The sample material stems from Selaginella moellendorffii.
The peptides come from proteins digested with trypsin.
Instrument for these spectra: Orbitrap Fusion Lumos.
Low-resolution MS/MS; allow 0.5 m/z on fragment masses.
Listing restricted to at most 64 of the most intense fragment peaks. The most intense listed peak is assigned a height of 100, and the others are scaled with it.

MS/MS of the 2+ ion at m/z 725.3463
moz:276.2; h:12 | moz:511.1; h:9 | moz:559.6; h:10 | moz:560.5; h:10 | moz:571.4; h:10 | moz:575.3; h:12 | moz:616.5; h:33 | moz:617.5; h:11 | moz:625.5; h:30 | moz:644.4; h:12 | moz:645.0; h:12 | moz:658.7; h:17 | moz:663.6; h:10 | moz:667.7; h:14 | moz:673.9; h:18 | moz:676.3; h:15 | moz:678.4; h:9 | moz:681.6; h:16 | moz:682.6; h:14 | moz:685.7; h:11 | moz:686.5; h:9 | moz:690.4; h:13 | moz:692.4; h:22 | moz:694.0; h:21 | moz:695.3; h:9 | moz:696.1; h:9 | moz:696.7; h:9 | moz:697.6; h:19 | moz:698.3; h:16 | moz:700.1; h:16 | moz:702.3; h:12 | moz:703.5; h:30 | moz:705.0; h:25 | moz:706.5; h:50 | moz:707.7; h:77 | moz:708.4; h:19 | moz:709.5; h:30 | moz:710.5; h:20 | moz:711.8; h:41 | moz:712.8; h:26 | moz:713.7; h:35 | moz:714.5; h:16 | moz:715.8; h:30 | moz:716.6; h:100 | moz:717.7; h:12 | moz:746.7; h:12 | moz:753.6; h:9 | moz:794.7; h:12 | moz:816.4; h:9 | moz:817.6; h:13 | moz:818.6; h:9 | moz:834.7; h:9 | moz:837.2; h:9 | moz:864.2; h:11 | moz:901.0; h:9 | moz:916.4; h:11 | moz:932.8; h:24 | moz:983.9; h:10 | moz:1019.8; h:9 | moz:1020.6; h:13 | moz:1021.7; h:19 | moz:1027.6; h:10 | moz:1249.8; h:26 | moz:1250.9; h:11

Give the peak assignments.
- 276.2: y2 +TR
- 559.6: y5 +GLI
- 616.5: y6 +G
- 703.5: y7 +S
- 817.6: y8 +N
- 932.8: y9 +D
- 1019.8: y10 +S
- 1249.8: y12 +DD
- 625.5: y12²⁺
- 816.4: b8-H2O
- 716.6: parent-H2O²⁺
- 617.5: y6 M+1
- 1250.9: y12 M+1

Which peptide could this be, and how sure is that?
SIDDSDNSGGLITR
Probability correct: 0.99

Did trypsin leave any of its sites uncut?
Zero missed sites.

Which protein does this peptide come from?
THO complex subunit 1 (SELMODRAFT_96989, D8RMU7), residues 117 to 130; the same sequence is also encoded elsewhere (other genes: 1).

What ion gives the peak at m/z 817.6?
The identity of the m/z 817.6 peak is y8: the last 8 residues (NSGGLITR), charge 1+.

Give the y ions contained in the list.
y2, y5, y6, y7, y8, y9, y10 and y12.